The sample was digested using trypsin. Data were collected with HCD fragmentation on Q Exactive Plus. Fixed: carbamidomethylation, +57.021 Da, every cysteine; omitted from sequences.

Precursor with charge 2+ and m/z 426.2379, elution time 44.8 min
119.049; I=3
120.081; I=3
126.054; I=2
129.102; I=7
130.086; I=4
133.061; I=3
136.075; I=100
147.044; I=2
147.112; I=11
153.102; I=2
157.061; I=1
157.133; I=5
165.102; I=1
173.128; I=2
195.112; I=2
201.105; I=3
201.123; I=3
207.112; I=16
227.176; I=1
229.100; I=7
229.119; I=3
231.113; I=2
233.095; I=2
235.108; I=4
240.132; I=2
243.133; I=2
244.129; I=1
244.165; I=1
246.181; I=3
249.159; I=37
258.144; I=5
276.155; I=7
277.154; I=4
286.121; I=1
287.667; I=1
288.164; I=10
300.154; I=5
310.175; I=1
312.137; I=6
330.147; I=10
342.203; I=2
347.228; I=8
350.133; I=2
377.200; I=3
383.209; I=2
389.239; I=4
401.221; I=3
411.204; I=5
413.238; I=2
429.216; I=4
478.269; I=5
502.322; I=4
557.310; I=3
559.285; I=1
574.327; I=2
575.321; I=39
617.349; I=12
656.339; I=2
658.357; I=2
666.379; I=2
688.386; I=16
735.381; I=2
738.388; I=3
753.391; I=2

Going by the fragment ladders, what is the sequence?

Precursor record: m/z 426.2379 | charge 2+ | neutral mass 850.461 Da.

y ladder, starting at 19.018 for water plus a proton, read from the C-terminus:
y1 147.112: +128.094 = K
y2 246.181: +99.069 = V
y3 347.228: +101.047 = T
y4 478.269: +131.041 = M
y5 575.321: +97.052 = P
y6 738.388: +163.067 = Y
Remaining mass between the last y ion and MH+: 113.08 = L/I

Calculated mass 850.462 Da; matched peptide LYPMTVK. The ladders do not distinguish L from I.

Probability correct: 99%
Annotation: 147.112 y1, 246.181 y2, 347.228 y3, 478.269 y4, 575.321 y5, 288.164 y5++, 738.388 y6, 277.154 b2, 129.102 y1-H2O, 130.086 y1-NH3, 557.310 y5-H2O, 249.159 a2, 173.128 int(TV-CO), 201.105 int(PM-CO), 201.123 int(TV), 229.100 int(PM), 233.095 int(MT), 312.137 int(PMT-H2O), 330.147 int(PMT), 429.216 int(PMTV), 136.075 imm. Y